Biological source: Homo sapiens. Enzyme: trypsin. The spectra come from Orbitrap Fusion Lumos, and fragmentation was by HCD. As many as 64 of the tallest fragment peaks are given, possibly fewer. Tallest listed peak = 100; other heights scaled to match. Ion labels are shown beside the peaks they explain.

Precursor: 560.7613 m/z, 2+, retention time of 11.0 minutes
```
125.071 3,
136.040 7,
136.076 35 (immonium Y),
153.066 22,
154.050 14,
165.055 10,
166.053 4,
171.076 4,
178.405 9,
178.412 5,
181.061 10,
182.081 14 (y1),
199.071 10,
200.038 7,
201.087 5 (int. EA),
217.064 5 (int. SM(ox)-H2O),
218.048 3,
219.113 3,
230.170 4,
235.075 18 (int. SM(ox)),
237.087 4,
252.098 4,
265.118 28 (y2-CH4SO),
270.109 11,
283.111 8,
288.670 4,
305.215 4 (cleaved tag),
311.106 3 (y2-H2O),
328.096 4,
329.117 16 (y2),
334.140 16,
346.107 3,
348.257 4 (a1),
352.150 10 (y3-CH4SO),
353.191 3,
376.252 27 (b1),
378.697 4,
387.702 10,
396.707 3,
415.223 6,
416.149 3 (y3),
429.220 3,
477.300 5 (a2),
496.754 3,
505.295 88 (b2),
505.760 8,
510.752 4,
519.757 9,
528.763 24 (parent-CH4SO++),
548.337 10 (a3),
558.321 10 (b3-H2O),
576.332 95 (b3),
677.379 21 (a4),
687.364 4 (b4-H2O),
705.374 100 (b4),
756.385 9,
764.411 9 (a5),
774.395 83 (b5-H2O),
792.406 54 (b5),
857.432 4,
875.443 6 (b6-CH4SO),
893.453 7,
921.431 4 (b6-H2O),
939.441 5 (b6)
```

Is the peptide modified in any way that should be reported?
Yes. Modification(s): a TMTpro tag on the N-terminus and oxidation on M6.

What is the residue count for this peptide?
7 amino acid residues.

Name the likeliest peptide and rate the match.
1) (tmtpro)-AEAESM(ox)Y (99%)

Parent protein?
Keratin, type II cytoskeletal 8 (KRT8, P05787), residues 276 to 282.